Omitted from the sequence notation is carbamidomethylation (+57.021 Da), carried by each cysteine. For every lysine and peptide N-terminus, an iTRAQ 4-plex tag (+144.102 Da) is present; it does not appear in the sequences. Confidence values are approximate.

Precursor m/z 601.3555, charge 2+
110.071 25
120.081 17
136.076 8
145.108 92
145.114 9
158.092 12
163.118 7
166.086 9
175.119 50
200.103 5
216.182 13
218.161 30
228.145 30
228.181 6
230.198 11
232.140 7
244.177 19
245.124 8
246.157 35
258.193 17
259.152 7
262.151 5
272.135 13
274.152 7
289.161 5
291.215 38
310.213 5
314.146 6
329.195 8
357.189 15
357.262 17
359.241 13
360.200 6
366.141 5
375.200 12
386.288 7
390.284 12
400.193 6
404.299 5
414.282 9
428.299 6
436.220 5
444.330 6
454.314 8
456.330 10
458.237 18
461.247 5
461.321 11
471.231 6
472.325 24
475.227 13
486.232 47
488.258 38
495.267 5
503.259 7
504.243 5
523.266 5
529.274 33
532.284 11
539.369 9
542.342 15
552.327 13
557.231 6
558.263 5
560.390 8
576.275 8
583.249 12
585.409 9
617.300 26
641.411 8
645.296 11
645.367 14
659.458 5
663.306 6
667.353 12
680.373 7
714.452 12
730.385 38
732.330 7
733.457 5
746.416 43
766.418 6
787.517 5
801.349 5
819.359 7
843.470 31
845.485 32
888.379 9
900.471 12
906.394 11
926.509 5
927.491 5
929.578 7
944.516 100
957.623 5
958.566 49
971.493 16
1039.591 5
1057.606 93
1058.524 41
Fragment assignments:
ion	m/z
whole tag	145.108
y1-NH3	158.092
y1	175.119
a1	230.198
b1	258.193
y2-NH3	272.135
y2	289.161
AQN internal	314.146
b2	359.241
y3-NH3	400.193
a3	444.330
b3-H2O	454.314
y4-NH3	471.231
b3	472.325
y4	488.258
b4	585.409
y5	617.300
b5	714.452
y6	730.385
y7	843.470
y8-H2O	926.509
y8-NH3	927.491
y8	944.516
Putative peptide: ITLLEAQNR (high, 99%)
Modified residues: only the fixed ones
Formula: C49[13C]3H92N15[15N]O16
Calculated monoisotopic mass: 1200.6948 Da
Mass error: +1.4 ppm
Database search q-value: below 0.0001
Protein match: Golgb1 protein (Golgb1, B2RWW2)
Location: 516-524
Taxon: Mus musculus
Observed mass: 1200.696 Da
Order not shown by the fragments: A6-Q7

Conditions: The sample analysed here came from Mus musculus. The sample: material: sperm; itraq mix: Cmtm4 knockout and wild type. Proteins were proteolysed with trypsin. Instrument of acquisition: Q Exactive.